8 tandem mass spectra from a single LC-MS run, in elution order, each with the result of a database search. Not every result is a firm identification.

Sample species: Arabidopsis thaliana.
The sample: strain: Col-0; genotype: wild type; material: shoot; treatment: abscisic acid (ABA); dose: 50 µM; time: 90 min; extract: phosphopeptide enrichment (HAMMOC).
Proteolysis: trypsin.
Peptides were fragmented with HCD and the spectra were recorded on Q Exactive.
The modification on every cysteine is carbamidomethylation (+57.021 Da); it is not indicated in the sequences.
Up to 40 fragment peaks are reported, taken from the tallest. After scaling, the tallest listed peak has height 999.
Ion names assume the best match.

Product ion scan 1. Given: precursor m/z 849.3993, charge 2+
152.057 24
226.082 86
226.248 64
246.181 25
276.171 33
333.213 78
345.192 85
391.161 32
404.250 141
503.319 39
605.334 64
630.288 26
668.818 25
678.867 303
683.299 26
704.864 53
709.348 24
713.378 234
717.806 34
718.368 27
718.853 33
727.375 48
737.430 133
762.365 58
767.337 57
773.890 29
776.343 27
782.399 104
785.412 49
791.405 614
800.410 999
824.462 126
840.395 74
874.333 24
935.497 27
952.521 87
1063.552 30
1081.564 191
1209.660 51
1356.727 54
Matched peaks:
y2+ +VK: 246.181
y3+ +S: 333.213
y4+ +A: 404.250
y5+ +V: 503.319
y7+ +PH: 737.430
y8+ +S: 824.462
y9+ +Q: 952.521
y10+ +E: 1081.564
y11+ +K: 1209.660
y11++: 605.334
y12+ +F: 1356.727
y12++: 678.867
y13++ +S[Phospho]: 762.365
b7+: 874.333
b12++: 683.299
b14++ +SV: 776.343
y9-NH3+: 935.497
y10-H2O+: 1063.552
y13-H3PO4++: 713.378
b4-H3PO4+: 391.161
b13-H2O++: 717.806
b14-H2O++: 767.337
precursor-H3PO4++: 800.410
precursor-H2O++: 840.395
int(FK): 276.171
Candidate: SSS[Phospho]FKEQSPHVASVK, 98%

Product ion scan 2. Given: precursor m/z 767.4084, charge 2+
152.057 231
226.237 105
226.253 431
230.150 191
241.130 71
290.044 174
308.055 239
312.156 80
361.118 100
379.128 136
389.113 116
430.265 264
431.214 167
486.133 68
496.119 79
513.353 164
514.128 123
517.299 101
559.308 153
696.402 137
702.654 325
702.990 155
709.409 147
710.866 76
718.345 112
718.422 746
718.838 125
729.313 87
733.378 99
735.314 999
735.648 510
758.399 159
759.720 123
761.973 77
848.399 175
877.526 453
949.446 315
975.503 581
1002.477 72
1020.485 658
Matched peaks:
y4+: 513.353
y8+: 975.503
y12++: 710.866
b4+: 431.214
b5+ +K: 559.308
y8-H3PO4+: 877.526
b3-H2O+: 312.156
precursor-H3PO4++: 718.422
precursor-H2O++: 758.399
Candidate: ISETKPPTS[Phospho]PLRK, 80%; alternatively ISETKPPT[Phospho]SPLRK, 10%
The peaks do not settle the modification site.

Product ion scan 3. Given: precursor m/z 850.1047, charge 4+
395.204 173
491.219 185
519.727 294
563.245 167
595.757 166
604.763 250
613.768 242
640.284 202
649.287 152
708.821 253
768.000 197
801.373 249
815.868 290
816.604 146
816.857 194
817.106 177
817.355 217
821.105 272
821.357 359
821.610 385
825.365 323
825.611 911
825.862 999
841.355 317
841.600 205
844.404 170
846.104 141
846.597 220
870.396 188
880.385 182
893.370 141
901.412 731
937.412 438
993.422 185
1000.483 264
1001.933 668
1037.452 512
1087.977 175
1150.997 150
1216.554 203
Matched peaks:
y10+: 901.412
y11+ +V: 1000.483
y13+ +SE: 1216.554
y15++ +AE: 708.821
y17++ +DV: 815.868
y18++ +E: 880.385
y19++ +N: 937.412
y20++ +E: 1001.933
y21++ +A: 1037.452
y22++ +T: 1087.977
b4+: 395.204
y20-NH3++: 993.422
y24-H2O++: 1150.997
b10-H3PO4++: 491.219
b11-H3PO4++: 519.727
b12-H3PO4++: 563.245
b13-H3PO4++: 613.768
b14-H3PO4++: 649.287
precursor-H3PO4++++: 825.611
precursor-H3PO4++++ iso1: 825.862
Candidate: ASHVS[Phospho]TATDEGSTAENEDVAESEVGGGSSSNHAK, 35%; alternatively ASHVSTATDEGS[Phospho]TAENEDVAESEVGGGSSSNHAK, 25%; alternatively ASHVST[Phospho]ATDEGSTAENEDVAESEVGGGSSSNHAK, 10%; alternatively ASHVSTAT[Phospho]DEGSTAENEDVAESEVGGGSSSNHAK, 10%; alternatively another sequence or form, 20%
The peaks do not settle the modification site.

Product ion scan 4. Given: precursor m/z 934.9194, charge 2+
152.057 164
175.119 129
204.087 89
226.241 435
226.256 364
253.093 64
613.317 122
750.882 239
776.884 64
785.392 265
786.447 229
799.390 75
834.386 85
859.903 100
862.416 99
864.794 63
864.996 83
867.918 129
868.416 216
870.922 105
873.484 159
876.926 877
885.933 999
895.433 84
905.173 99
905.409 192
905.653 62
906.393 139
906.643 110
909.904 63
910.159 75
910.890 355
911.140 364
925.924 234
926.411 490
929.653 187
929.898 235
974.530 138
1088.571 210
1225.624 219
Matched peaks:
y1+ +R: 175.119
y8+: 786.447
y9+ +S: 873.484
y10+ +T: 974.530
y11+ +N: 1088.571
y12+ +H: 1225.624
y12++: 613.317
y14++ +FQ: 750.882
y15++ +S[Phospho]: 834.386
y15-H3PO4++: 785.392
precursor-H3PO4++: 885.933
precursor-H2O++: 925.924
precursor-NH3++: 926.411
Candidate: NSS[Phospho]FQHNTSPSSGIGIR, 95%

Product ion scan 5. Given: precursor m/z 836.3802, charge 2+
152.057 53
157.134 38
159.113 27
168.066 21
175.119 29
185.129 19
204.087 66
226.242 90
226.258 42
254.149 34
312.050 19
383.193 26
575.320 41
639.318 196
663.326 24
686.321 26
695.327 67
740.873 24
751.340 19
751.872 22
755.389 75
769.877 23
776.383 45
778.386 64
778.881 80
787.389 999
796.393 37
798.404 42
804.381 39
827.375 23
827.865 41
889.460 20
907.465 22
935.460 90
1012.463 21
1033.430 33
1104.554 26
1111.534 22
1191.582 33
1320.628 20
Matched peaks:
y5+: 639.318
y6+ +H: 776.383
y7+ +L: 889.460
y9+ +TN: 1104.554
y10+ +S: 1191.582
y11+ +E: 1320.628
b2+ +AL: 185.129
b9+: 1033.430
y5-CH4SO+: 575.320
y12-H3PO4++: 695.327
y13-H3PO4++: 751.872
b3-H3PO4+: 254.149
b4-H3PO4+: 383.193
b8-H3PO4+: 798.404
b9-H3PO4+: 935.460
a2+: 157.134
precursor-H3PO4++: 787.389
precursor-CH4SO++: 804.381
precursor-H2O++: 827.375
precursor-NH3++: 827.865
Candidate: ALS[Phospho]ESTNLHPFM[Oxidation]TK, 99%

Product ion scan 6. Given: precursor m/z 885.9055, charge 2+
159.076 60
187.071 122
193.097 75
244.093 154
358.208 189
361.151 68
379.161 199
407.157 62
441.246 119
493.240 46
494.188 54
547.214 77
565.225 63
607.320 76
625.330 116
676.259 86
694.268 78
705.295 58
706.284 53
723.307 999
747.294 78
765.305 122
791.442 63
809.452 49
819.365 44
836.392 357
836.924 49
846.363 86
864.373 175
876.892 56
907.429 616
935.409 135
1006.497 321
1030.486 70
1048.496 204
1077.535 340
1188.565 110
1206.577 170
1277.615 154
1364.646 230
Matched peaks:
y3+ +PNK: 358.208
y6+ +PST[Phospho]: 723.307
y7+ +L: 836.392
y8+ +A: 907.429
y9+ +V: 1006.497
y10+ +A: 1077.535
y11+ +E: 1206.577
y12+ +A: 1277.615
y13+ +S: 1364.646
b2+ +GE: 187.071
b3+ +G: 244.093
b4+ +Y: 407.157
b5+ +S: 494.188
b6+ +A: 565.225
b7+ +E: 694.268
b8+ +A: 765.305
b9+ +V: 864.373
b10+ +A: 935.409
b11+ +L: 1048.496
y4-H3PO4+: 441.246
y6-H3PO4+: 625.330
y6-H2O+: 705.295
y6-NH3+: 706.284
y7-NH3+: 819.365
y8-H3PO4+: 809.452
y11-H2O+: 1188.565
b6-H2O+: 547.214
b7-H2O+: 676.259
b8-H2O+: 747.294
b9-H2O+: 846.363
b11-H2O+: 1030.486
a2+: 159.076
a4+: 379.161
precursor-H2O++: 876.892
Candidate: GEGYSAEAVALPST[Phospho]PNK, 95%; alternatively GEGYSAEAVALPS[Phospho]TPNK, 5%
The peaks do not settle the modification site.

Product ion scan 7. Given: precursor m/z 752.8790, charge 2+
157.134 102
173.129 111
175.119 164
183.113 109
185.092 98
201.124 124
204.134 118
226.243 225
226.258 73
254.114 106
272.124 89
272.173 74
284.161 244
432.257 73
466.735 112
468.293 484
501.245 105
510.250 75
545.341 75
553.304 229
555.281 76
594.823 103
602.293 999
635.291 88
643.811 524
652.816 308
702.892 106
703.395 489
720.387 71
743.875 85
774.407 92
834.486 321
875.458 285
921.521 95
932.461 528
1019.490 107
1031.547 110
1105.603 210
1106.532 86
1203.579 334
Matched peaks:
y1+ +R: 175.119
y4+ +PPV: 468.293
y5+ +S[Phospho]: 635.291
y8+ +PSL: 932.461
y8++: 466.735
y9+ +S: 1019.490
y9++: 510.250
y10+ +S: 1106.532
y11+ +P: 1203.579
y11++: 602.293
y12++ +T: 652.816
b2+ +IS: 201.124
y8-H3PO4+: 834.486
y9-H3PO4+: 921.521
y9-H2O++: 501.245
y11-H3PO4+: 1105.603
y11-H3PO4++: 553.304
y12-H2O++: 643.811
b2-H2O+: 183.113
b3-H2O+: 284.161
b6-H2O+: 555.281
a2+: 173.129
precursor-H2O++: 743.875
int(PS): 185.092
int(PSS-H2O): 254.114
int(PSS): 272.124
Candidate: ISTPSSPSLS[Phospho]PPVR, 98%

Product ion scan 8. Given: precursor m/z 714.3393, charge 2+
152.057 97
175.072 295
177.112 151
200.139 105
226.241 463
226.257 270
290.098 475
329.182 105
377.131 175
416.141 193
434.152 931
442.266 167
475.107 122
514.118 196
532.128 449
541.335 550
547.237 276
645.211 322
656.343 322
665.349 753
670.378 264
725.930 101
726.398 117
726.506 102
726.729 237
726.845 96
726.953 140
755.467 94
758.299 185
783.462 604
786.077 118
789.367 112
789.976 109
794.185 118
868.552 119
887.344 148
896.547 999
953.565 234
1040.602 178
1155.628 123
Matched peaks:
y4+: 475.107
y5+ +G: 532.128
y6+ +L: 645.211
y7+ +L: 758.299
y8+ +E: 887.344
b2+ +KA: 200.139
b3+ +E: 329.182
b4+ +L: 442.266
b5+ +V: 541.335
b6+ +E: 670.378
b7+ +L: 783.462
b8+ +L: 896.547
b9+ +G: 953.565
b10+ +S: 1040.602
b11+ +D: 1155.628
y2-H3PO4+: 175.072
y3-H3PO4+: 290.098
y4-H3PO4+: 377.131
y5-H3PO4+: 434.152
y5-H2O+: 514.118
y6-H3PO4+: 547.237
y8-H3PO4+: 789.367
a7+: 755.467
a8+: 868.552
precursor-H3PO4++: 665.349
Candidate: KAELVELLGSDS[Phospho]S, 80%; alternatively KAELVELLGSDSS[Phospho], 20%
The peaks do not settle the modification site.